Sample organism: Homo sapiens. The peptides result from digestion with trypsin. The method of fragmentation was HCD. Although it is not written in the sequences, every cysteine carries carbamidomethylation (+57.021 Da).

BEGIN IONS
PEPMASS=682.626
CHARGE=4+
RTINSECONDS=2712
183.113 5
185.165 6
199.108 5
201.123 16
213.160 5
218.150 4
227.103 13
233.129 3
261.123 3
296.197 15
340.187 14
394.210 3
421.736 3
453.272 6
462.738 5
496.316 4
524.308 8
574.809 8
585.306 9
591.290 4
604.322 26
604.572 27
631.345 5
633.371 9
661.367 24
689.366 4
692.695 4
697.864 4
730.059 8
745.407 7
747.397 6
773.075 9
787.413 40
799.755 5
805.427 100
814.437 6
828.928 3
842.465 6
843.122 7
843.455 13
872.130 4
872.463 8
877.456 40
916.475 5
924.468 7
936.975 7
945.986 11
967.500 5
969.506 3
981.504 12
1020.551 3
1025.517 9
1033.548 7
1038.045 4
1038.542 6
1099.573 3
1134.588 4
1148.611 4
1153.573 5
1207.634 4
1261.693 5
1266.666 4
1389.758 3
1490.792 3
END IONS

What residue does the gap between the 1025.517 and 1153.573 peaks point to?
The spacing comes out at 128.056. That corresponds to glutamine (Q), residue mass 128.059.

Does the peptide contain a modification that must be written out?
Modifications to report: none.

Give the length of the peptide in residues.
Peptide length = 24 residues.

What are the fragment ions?
183.113,b2-H2O
199.108,internal-PE-CO
201.123,b2
218.150,y2
227.103,internal-PE
233.129,internal-PY-CO
261.123,internal-PY
296.197,b3-H2O
340.187,internal-IPE
394.210,y7++
453.272,internal-IPEL
462.738,y8++
524.308,internal-PELLA
585.306,y15+++
591.290,y5
604.322,y21++++
604.572,y21++++ iso1
661.367,internal-PELLAH
697.864,y12++
730.059,y19+++
747.397,y13++
773.075,y20+++
787.413,y7
805.427,y21+++
828.928,y14++
843.122,y22+++
843.455,y22+++ iso1
872.130,y23+++
872.463,y23+++ iso1
877.456,y15++
924.468,y8
936.975,y16-H2O++
945.986,y16++
981.504,y17++
1025.517,y9
1038.045,y18++
1038.542,y18++ iso1
1153.573,y10
1207.634,y21++
1266.666,y11

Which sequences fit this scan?
#1 ISIPELLAHPYVQIQTHPVNQMAK: confident, 99%